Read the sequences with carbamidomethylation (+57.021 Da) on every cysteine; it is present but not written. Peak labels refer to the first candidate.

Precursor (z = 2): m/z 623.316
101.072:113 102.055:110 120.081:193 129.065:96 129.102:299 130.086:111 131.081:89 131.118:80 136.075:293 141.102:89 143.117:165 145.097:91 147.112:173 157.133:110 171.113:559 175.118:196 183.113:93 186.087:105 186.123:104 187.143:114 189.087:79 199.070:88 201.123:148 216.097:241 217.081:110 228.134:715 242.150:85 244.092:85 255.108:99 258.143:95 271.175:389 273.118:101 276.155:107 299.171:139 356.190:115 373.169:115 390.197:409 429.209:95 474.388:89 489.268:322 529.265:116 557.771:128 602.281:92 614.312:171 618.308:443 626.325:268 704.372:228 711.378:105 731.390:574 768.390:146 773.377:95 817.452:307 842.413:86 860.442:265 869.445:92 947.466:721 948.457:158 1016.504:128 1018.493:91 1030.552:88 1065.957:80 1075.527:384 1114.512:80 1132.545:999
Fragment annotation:
y1 +K: 147.112
y2 +E: 276.155
y3 +N: 390.197
y4 +V: 489.268
y5 +E: 618.308
y6 +I: 731.390
y7 +E: 860.442
y8 +S: 947.466
y9 +A: 1018.493
y10 +G: 1075.527
y11 +G: 1132.545
b2 +IG: 171.113
b3 +G: 228.134
b4 +A: 299.171
y1-H2O: 129.102
y1-NH3: 130.086
y2-H2O: 258.143
y3-NH3: 373.169
y10-H2O 2+: 529.265
y11-H2O 2+: 557.771
a2: 143.117
a4: 271.175
p-H2O 2+: 614.312
int. GA-CO: 101.072
int. GA: 129.065
int. GGA: 186.087
int. SE-CO: 189.087
int. SE-H2O: 199.070
int. GAS: 216.097
int. SE: 217.081
int. NE: 244.092
int. GGAS: 273.118
immonium E: 102.055
Sequence: IGGASEIEVNEK
Confidence in the match: 90%
Lower-ranked matches: n/a
Modifications: none
Theoretical neutral mass: 1244.6248 Da
Bonds covered: 11 of 11
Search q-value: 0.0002
Precursor neutral mass: 1244.617 Da
Residues whose order the peaks leave open: none

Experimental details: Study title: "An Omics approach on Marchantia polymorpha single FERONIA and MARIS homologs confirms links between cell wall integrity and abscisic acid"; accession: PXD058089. The sample originates from Marchantia polymorpha. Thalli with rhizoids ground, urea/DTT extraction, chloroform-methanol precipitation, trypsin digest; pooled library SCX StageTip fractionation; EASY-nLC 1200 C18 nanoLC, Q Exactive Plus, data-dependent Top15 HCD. Sample conditions: run type: fraction series; material: thallus with rhizoids; pooled conditions: Tak-1, Tak-2, Mpfer-1, Mpmri-1; extract: strong cation exchange fractionation; fraction: SCX fraction 5. Proteins were digested with trypsin. How were the spectra acquired? On Q Exactive Plus, using HCD.